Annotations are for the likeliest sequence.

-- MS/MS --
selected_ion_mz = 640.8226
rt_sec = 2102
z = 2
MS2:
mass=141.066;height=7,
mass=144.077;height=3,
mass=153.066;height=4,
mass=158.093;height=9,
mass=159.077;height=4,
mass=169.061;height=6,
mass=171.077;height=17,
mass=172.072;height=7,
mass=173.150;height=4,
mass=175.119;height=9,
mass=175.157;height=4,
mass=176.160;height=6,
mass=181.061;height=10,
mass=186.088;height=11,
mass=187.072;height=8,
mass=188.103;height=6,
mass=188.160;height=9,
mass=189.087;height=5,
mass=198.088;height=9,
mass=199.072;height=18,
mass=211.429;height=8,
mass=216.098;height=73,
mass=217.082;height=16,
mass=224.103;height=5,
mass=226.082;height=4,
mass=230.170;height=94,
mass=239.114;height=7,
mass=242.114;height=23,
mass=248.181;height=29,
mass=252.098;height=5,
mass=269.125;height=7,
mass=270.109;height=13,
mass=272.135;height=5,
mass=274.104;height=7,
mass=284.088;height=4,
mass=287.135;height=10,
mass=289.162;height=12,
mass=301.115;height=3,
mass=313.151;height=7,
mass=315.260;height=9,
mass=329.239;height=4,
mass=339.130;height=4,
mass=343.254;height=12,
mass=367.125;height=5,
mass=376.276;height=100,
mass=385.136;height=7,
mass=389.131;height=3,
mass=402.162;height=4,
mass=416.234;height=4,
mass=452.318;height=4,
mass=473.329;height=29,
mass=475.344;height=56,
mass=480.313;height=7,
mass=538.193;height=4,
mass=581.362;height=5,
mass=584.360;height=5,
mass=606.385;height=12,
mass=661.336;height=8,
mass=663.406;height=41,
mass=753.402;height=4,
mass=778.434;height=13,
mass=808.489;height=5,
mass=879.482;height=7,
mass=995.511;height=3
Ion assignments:
376.276: y1
230.170: intact tag
216.098: b2
475.344: y2
663.406: y4
199.072: b2-17
217.082: internal-DT
270.109: b3-17
778.434: y5
606.385: y3
186.088: internal-NA
287.135: b3
158.093: internal-NA-28
198.088: b2-18
187.072: internal-AD
385.136: b4-17
274.104: internal-TDG
879.482: y6
269.125: b3-18
188.103: a2
189.087: internal-DT-28
402.162: b4
159.077: internal-AD-28
301.115: internal-NAD
389.131: internal-DTDG
Leading candidate: TNADTDGMVK[TMT6plex]
Estimated probability: 0.99
Modified residues: a TMT 6/10/11-plex tag on K10 | Elemental formula: C49[13C]4H90N13[15N]O20S | Mass error: +2.0 ppm | Bonds covered: 8 of 9 | Protein: Dihydrolipoyl dehydrogenase, mitochondrial (Dld, O08749) | Organism: Mus musculus | Neutral mass: 1279.631 Da

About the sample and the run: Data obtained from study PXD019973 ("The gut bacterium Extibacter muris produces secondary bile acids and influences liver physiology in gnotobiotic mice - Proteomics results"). Origin (species): Mus musculus. Conditions of this sample: material: liver. Proteins were proteolysed with trypsin. Instrument of acquisition: Q Exactive HF.